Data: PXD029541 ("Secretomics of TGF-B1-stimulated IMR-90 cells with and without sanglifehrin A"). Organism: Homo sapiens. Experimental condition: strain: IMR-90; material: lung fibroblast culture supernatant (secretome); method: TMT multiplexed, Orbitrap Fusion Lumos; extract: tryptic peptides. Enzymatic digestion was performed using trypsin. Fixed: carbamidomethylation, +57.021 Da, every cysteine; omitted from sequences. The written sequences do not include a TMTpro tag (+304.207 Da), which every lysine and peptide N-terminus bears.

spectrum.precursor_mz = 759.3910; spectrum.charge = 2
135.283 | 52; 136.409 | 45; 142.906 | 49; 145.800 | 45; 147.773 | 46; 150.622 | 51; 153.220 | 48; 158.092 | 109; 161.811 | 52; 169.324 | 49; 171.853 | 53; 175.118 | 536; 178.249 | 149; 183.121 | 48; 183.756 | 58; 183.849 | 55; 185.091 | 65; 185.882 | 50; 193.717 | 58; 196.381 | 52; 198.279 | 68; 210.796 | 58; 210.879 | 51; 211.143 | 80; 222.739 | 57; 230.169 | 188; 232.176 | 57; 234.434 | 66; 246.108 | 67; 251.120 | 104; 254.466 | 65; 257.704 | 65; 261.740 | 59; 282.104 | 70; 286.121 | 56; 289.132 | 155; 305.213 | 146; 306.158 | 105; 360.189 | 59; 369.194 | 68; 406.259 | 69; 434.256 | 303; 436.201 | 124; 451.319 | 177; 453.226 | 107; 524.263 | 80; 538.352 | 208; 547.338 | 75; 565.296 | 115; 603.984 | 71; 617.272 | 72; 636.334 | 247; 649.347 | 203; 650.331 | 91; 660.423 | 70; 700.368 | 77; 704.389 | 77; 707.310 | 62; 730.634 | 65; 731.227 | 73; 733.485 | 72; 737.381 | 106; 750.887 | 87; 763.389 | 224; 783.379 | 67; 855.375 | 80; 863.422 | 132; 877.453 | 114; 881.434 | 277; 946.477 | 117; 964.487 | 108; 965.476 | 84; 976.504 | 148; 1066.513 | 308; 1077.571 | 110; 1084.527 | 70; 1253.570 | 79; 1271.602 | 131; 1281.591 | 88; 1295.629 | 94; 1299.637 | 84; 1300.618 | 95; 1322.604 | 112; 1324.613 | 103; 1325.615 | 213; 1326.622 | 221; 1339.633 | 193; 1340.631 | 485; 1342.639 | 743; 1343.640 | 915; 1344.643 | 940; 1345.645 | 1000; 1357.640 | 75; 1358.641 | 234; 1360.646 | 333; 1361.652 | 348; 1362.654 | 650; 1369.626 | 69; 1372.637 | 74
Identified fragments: y1 at 175.118, y2 at 306.158, y3 at 453.226, y4 at 524.263, y9 at 1084.527, b1 at 434.256, b5 at 881.434, y1-NH3 at 158.092, y2-NH3 at 289.132, y3-NH3 at 436.201, y9-H2O at 1066.513, b5-H2O at 863.422, b6-H2O at 976.504, a1 at 406.259, whole tag at 305.213
Hits:
#1 EM[+15.9949]ATQLAFMR, firm
Mods: oxidation on M2
Theoretical neutral mass: 1516.7703 Da
Bond coverage: 6 of 9
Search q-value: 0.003
Protein match: Collagen alpha-2(I) chain (COL1A2, P08123)
Protein's organism: Homo sapiens
Residues the ladder does not order: M2-Q5